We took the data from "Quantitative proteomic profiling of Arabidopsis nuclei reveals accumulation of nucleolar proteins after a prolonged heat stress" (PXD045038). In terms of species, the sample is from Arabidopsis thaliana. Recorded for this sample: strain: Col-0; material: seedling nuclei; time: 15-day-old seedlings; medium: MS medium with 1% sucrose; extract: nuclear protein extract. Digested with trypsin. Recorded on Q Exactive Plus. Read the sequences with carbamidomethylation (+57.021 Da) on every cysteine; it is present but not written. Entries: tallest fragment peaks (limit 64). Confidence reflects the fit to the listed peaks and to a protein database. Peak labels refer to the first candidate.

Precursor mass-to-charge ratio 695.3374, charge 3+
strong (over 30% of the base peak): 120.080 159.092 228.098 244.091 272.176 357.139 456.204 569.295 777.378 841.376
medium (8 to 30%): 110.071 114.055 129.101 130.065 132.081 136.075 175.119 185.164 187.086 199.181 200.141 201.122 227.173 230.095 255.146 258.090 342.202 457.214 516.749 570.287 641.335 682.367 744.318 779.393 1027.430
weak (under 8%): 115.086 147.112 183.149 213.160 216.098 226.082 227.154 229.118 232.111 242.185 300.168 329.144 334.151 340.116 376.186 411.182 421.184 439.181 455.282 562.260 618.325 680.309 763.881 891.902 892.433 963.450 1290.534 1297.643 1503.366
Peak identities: 175.119 [y1 +R], 329.144 [y5(2+)], 744.318 [y6 +S], 841.376 [y7 +P], 421.184 [y7(2+)], 1027.430 [y8 +W], 114.055 [b1 +(ac)-A], 228.098 [b2 +N], 357.139 [b3 +E], 456.204 [b4 +V], 569.295 [b5 +I], 682.367 [b6 +L], 963.450 [y8-CH4SO], 340.116 [b3-NH3], 439.181 [b4-NH3], 185.164 [int(VI-CO)], 199.181 [int(IL-CO)], 201.122 [int(EV-CO)], 213.160 [int(VI)], 216.098 [int(NE-CO)], 226.082 [int(NE-H2O)], 227.173 [int(IL)], 229.118 [int(EV)], 244.091 [int(NE)], 342.202 [int(EVI)], 376.186 [int(LDF)], 455.282 [int(EVIL)], 562.260 [int(LDFW)], 120.080 [Imm-F], 159.092 [Imm-W]
Hits:
1. (ac)-ANEVILLDFWPSM(ox)FGMR: 80%
2. (ac)-ANEVILLDFWPSMFGM(ox)R: 20%
Positional isomers that this scan does not fully resolve.
Protein match: Glutathione S-transferase U19 (GSTU19, Q9ZRW8)
Location: 2-18
Precursor neutral mass: 2082.990 Da